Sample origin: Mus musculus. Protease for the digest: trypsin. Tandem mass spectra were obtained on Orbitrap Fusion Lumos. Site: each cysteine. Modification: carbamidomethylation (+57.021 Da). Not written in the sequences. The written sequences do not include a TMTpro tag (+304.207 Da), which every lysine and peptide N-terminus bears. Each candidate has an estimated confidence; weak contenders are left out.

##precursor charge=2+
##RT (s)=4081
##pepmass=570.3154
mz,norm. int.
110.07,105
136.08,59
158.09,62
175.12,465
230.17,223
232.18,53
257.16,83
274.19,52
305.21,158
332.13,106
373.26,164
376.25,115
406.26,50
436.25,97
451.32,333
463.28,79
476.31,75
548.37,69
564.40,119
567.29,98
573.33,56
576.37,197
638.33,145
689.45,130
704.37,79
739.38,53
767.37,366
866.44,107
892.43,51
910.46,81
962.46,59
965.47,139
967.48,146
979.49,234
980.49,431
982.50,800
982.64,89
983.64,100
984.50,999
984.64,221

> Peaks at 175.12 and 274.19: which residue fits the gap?
Difference 99.07, in line with valine (V) (residue mass 99.07).

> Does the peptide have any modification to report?
No modification to report.

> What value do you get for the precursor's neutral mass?
1138.616 Da [(m/z − 1.00728) × 2].

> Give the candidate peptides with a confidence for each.
MMAEVVR, 99%

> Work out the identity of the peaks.
175.12: y1+, 767.37: b4+, 373.26: y3+, 305.21: cleaved tag, 638.33: b3+, 866.44: b5+, 332.13: MAE internal, 567.29: b2+, 436.25: b1+, 257.16: y2-NH3+, 704.37: y6+, 158.09: y1-NH3+, 573.33: y5+, 739.38: a4+, 274.19: y2+

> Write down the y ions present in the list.
y1, y2, y3, y5 and y6.